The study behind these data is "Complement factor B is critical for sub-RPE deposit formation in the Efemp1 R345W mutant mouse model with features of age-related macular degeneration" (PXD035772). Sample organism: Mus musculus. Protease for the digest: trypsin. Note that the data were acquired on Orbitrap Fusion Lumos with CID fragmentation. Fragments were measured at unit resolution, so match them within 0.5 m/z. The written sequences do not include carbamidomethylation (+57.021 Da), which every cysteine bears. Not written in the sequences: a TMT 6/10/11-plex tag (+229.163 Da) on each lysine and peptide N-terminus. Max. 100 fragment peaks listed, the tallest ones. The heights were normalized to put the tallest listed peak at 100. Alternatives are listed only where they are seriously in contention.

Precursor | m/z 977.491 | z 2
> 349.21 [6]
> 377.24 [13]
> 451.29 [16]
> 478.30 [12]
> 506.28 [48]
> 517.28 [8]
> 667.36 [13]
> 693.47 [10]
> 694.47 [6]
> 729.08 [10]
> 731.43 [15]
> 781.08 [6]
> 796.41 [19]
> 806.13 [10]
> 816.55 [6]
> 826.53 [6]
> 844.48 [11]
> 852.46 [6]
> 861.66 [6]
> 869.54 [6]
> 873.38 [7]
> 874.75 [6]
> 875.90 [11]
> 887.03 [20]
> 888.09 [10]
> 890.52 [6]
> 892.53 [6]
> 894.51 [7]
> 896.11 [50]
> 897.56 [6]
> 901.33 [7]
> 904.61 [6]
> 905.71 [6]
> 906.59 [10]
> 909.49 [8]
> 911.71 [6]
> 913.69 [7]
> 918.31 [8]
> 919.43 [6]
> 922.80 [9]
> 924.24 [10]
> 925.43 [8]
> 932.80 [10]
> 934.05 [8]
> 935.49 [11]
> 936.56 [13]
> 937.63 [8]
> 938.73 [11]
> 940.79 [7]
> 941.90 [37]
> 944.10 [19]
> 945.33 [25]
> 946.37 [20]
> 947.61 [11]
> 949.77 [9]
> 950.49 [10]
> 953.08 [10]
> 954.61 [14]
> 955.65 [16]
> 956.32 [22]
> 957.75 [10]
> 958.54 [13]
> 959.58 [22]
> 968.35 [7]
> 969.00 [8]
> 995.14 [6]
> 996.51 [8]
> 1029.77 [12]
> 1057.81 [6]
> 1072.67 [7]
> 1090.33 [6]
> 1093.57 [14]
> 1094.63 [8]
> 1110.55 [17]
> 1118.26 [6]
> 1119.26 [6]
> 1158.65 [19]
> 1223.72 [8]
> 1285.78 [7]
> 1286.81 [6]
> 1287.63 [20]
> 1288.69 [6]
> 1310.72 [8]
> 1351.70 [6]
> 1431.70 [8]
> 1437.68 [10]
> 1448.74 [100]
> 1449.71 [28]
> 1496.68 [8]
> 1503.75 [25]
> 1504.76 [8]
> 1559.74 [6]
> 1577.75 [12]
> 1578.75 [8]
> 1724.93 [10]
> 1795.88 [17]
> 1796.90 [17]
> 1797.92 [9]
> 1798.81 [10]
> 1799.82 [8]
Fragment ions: 451.29 y3; 667.36 y5; 796.41 y6; 925.43 y7; 996.51 y8; 1110.55 y9; 1223.72 y10; 1351.70 y11; 1448.74 y12; 1577.75 y13; 377.24 b1; 506.28 b2; 731.43 b4; 844.48 b5; 958.54 b6; 1158.65 b8; 1287.63 b9; 1503.75 b11; 887.03 b13^2+; 1431.70 y12-NH3; 1559.74 y13-H2O; 826.53 b5-H2O; 349.21 a1; 478.30 a2; 816.55 a5; 1288.69 b9 13C; 1449.71 y12 13C; 1504.76 b11 13C; 1578.75 y13 13C
Rank 1: FEPQINAEESEIRY
Assignment confidence: 0.99
Lower-ranked matches: none
Molecular formula: C84[13C]4H133N20[15N]O29; Monoisotopic mass: 1952.9683 Da; Explained intensity: 40%; Bonds covered: 11 of 13; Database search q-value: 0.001; Source protein: Glycerol kinase (Gk, Q64516); Species: Mus musculus; Peptide ends: one end was not made by the enzyme; Order not fixed by the main ion series: S10-E11, I12-R13